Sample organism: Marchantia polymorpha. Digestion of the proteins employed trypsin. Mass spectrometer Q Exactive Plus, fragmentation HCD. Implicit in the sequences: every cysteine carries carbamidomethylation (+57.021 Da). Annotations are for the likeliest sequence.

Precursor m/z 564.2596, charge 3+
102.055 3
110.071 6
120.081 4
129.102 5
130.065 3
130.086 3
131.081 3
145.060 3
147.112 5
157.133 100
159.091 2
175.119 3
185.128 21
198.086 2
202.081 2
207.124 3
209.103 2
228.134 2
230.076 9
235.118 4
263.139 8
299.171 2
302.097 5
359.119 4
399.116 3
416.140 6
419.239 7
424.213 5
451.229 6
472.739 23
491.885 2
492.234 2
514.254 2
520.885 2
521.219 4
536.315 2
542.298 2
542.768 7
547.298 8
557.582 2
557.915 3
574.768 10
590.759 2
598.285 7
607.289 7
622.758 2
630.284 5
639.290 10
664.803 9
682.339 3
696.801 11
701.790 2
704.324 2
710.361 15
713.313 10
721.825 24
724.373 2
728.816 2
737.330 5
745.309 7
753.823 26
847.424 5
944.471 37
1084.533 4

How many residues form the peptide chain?
14 residues.

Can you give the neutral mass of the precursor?
By the relation M = (m/z − 1.00728) × 3, M is 1689.757 Da.

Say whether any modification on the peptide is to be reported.
Yes - oxidation on M7.

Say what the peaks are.
263.139 -> y2; 419.239 -> y3; 547.298 -> y4; 710.361 -> y5; 847.424 -> y6; 424.213 -> y6++; 944.471 -> y7; 472.739 -> y7++; 574.768 -> y9++; 639.290 -> y10++; 696.801 -> y11++; 753.823 -> y12++; 185.128 -> b2; 299.171 -> b3; 1084.533 -> y9-CH4SO; 542.768 -> y9-CH4SO++; 607.289 -> y10-CH4SO++; 630.284 -> y10-H2O++; 664.803 -> y11-CH4SO++; 721.825 -> y12-CH4SO++; 745.309 -> y12-NH3++; 157.133 -> a2; 202.081 -> int. ND-CO; 207.124 -> int. PH-CO; 228.134 -> int. IN; 230.076 -> int. ND; 235.118 -> int. PH; 302.097 -> int. DEG; 359.119 -> int. NDE; 416.140 -> int. NDEG; 682.339 -> int. PHYQR; 102.055 -> imm. E; 110.071 -> imm. H; 120.081 -> imm. F

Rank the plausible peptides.
AINDEGM(ox)PHYQRPF
Probability: 0.99

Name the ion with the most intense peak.
The m/z 157.133 peak is a2, meaning the first 2 residues (AI), charge 1+, minus CO.